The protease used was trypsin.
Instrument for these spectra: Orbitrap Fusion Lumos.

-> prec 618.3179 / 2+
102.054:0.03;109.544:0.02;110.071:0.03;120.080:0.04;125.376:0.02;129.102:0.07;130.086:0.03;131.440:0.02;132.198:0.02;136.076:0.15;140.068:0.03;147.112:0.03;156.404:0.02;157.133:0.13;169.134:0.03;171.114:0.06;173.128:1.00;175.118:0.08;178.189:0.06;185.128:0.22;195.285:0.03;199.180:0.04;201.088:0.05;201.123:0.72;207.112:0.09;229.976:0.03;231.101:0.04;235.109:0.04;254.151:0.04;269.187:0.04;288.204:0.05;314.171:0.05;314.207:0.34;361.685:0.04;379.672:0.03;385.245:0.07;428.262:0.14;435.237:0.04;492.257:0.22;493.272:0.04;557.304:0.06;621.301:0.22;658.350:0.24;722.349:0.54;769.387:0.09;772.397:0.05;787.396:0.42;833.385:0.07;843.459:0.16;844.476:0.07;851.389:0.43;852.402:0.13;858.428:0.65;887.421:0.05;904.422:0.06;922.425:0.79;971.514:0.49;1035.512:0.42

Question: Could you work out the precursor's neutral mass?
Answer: 1234.621 Da. Working: subtract the proton mass 1.00728 from the m/z, then multiply by 2.

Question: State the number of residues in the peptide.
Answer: 11 residues long.

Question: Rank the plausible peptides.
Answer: SILAETEGM(+15.99)LR
Confidence: 0.99

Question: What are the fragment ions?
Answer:
* 102.054 = immonium E
* 157.133 = LA-CO internal
* 173.128 = a2
* 175.118 = y1
* 185.128 = LA internal
* 201.088 = AE internal
* 201.123 = b2
* 288.204 = y2
* 314.171 = LAE internal
* 314.207 = b3
* 385.245 = b4
* 428.262 = y4-CH4SO
* 435.237 = y3
* 492.257 = y4
* 557.304 = y5-CH4SO
* 621.301 = y5
* 658.350 = y6-CH4SO
* 722.349 = y6
* 787.396 = y7-CH4SO
* 833.385 = y7-H2O
* 851.389 = y7
* 858.428 = y8-CH4SO
* 904.422 = y8-H2O
* 922.425 = y8
* 971.514 = y9-CH4SO
* 1035.512 = y9

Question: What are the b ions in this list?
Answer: b2, b3 and b4.

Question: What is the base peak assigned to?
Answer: The peak at m/z 173.128 comes from a2, that is, the first 2 residues (SI), charge 1+, minus CO.